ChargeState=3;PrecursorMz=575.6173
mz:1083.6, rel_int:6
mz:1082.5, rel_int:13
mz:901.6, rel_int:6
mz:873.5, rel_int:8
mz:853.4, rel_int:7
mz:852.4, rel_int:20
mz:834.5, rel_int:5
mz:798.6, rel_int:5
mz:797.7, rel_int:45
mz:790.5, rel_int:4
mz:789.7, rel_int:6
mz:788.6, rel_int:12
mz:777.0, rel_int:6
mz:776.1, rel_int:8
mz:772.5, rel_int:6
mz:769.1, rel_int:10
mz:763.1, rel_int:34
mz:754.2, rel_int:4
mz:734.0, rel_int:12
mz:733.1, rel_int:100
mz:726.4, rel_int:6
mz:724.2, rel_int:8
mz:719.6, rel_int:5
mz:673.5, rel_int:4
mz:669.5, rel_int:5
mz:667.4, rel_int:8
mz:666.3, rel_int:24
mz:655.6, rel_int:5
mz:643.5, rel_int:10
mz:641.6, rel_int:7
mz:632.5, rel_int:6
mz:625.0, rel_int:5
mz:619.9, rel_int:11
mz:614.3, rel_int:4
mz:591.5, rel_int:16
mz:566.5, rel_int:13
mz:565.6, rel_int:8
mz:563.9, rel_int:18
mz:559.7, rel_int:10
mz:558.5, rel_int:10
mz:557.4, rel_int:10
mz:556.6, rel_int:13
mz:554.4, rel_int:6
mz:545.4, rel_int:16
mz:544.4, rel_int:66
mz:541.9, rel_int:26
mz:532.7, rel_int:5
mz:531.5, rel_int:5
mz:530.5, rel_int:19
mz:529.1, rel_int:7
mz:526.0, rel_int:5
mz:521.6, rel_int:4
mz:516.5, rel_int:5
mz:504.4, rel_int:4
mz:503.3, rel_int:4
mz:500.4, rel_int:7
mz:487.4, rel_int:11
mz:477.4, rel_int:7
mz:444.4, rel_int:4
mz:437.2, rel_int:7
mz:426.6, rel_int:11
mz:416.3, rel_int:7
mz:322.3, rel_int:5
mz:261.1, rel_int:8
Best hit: MESEHPIEEVGAQLR
Conf.: 90%
Next best: -
Mods: none | Calculated monoisotopic mass: 1723.8199 Da | Precursor mass error: +5.9 ppm | Intensity explained: 51% | Backbone bonds with an ion: 11 of 14 | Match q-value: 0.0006 | Observed mass: 1723.830 Da
Fragment annotation:
b_2	261.1
y_3	416.3
y_4	487.4
b_9^2	541.9
y_5	544.4
y_5 isotope	545.4
y_10^2	556.6
b_10^2	591.5
b_5	614.3
b_11^2	619.9
y_11^2	625.0
y_6	643.5
b_12^2	655.6
y_13^2	733.1
y_7	772.5
b_14^2	776.1
y_14-H2O^2	788.6
y_14^2	797.7
y_8	901.6
b_9	1082.5
b_9 isotope	1083.6

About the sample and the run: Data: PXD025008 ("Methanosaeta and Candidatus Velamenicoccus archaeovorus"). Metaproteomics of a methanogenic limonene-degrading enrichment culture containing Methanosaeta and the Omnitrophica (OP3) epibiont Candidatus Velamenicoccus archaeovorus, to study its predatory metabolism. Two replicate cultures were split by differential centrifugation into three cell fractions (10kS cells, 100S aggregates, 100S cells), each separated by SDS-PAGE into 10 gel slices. Conditions of this sample: run type: fraction series; organism: Methanosaeta and Candidatus Velamenicoccus archaeovorus (enrichment culture); material: cells; medium: methanogenic medium with limonene as carbon source; fraction: gel slice 10. Protease for the digest: trypsin. Recorded with CID fragmentation (instrument: LTQ Orbitrap Velos). Expect fragment mass errors of up to 0.5 m/z.